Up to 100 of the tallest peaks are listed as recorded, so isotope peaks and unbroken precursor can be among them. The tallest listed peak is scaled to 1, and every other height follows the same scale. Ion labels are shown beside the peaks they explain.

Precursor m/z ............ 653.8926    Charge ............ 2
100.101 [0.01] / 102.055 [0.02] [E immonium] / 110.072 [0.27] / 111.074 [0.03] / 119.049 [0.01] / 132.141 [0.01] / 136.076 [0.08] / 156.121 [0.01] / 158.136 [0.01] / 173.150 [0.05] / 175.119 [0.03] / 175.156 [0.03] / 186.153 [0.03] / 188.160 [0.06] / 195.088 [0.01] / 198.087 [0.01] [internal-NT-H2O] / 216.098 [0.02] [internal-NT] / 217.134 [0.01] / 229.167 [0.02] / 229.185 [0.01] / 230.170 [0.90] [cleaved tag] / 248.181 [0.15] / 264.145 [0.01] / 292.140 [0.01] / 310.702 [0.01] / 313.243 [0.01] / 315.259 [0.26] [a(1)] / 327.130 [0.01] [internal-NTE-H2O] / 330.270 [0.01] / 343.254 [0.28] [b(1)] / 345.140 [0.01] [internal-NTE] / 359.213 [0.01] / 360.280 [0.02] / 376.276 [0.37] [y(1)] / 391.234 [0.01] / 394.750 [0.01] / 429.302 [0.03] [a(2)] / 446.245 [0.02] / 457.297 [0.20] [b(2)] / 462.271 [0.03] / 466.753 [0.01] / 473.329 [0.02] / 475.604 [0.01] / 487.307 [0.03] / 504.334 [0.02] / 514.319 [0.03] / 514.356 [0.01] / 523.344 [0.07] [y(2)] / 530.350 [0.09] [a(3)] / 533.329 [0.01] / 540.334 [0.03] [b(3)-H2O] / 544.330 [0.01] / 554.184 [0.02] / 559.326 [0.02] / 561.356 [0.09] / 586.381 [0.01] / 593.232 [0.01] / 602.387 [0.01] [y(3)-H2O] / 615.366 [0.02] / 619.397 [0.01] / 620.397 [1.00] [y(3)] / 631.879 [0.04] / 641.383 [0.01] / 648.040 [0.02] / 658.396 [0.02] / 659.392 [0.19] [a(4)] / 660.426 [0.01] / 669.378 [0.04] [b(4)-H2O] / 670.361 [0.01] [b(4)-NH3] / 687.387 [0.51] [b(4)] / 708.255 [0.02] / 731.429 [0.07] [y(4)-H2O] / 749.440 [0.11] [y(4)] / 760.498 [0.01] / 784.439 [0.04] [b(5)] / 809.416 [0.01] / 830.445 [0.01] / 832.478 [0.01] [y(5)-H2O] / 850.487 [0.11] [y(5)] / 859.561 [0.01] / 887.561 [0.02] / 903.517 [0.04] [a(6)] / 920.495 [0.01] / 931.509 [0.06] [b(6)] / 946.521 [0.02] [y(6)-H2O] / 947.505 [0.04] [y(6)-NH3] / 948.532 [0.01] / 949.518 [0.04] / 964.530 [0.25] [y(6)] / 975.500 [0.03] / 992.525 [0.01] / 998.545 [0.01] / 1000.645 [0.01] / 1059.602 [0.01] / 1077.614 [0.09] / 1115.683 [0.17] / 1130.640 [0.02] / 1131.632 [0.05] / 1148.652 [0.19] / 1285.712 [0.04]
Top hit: [TMT6plex]-INTEPFK[TMT6plex]
Match confidence: 99%
Lower-ranked matches: -
Modified residues: a TMT 6/10/11-plex tag on the N-terminus and a TMT 6/10/11-plex tag on K7; Chemical formula: C55[13C]8H101N11[15N]2O16; Monoisotopic mass: 1305.7698 Da; Precursor mass error: +0.6 ppm; Bonds covered: 6 of 6; Observed mass: 1305.771 Da; Order taken from the database: none

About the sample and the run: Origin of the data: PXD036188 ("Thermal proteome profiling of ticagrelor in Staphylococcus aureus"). The material is from Staphylococcus aureus. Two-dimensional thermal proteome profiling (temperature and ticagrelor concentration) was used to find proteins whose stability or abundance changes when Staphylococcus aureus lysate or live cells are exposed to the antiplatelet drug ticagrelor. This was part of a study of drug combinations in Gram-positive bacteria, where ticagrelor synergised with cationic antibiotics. The sample: tmt mix: ticagrelor doses and temperatures (2D thermal proteome profiling). The protease used was trypsin. Analysis was carried out on Q Exactive.